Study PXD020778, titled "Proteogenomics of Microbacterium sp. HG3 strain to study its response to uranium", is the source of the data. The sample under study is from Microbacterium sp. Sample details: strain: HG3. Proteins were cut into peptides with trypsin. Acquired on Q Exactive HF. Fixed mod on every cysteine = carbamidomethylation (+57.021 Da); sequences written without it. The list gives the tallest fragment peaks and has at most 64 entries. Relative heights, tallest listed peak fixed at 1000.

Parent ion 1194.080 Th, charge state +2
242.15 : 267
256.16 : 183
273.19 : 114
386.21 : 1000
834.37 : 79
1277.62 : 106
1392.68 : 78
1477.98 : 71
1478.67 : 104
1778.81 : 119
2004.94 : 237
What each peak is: 242.15 int. LQ, 256.16 b3, 386.21 y4, 834.37 y8, 1478.67 y14
Suggested sequence: AALQPEWLSDSELLFADDPGGR
Confidence in the match: tentative, 60%
Close rivals: nothing close
Observed mass: 2386.145 Da